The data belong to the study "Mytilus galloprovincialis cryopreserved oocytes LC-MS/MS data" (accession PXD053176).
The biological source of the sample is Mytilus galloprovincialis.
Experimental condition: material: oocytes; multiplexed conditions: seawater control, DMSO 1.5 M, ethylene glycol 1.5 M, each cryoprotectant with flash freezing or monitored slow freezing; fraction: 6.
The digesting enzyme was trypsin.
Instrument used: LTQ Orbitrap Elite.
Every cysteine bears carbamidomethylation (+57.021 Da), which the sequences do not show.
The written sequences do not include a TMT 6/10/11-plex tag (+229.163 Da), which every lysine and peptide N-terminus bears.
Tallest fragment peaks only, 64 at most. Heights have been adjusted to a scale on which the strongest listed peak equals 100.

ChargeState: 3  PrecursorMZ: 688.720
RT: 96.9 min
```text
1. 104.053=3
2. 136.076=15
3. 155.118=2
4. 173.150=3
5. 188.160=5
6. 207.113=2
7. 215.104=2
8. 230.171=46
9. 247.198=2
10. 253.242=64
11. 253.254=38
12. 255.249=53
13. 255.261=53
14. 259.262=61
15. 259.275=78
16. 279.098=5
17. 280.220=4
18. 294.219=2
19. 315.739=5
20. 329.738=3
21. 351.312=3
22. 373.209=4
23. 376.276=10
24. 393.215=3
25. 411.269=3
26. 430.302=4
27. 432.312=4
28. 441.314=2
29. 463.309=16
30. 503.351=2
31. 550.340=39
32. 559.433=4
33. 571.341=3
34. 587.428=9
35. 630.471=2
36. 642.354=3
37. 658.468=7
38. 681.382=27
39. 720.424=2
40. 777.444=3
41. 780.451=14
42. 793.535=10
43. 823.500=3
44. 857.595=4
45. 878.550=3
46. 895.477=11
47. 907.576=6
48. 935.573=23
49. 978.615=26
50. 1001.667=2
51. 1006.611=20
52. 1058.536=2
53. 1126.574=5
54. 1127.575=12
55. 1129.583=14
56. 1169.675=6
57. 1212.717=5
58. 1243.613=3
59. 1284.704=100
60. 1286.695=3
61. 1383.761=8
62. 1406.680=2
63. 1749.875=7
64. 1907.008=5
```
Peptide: KAYGGAYDVMSSK
Confidence: 99%
Molecular formula: C84[13C]12H153N18[15N]3O26S
Theoretical neutral mass: 2063.1330 Da
Explained intensity: 49%
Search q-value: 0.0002
Protein: Propionyl-CoA carboxylase beta chain, mitochondrial (MGAL_10B075948, A0A8B6EPF5)
Species: Mytilus galloprovincialis
Neutral mass: 2063.138 Da
Residues the ladder does not order: none
Peak labels: immonium M 104.05 | immonium Y 136.08 | intact tag 230.17 | b1++ 294.22 | b2++ 329.74 | y1 376.28 | b3++ 411.27 | y2 463.31 | y3 550.34 | a1 559.43 | b1 587.43 | a2 630.47 | b2 658.47 | y4 681.38 | y5 780.45 | a3 793.54 | b4 878.55 | y6 895.48 | a5 907.58 | b5 935.57 | a6 978.62 | b6 1006.61 | y7 1058.54 | y8 1129.58 | b7 1169.68 | y10 1243.61 | b8 1284.70 | b9 1383.76 | y11 1406.68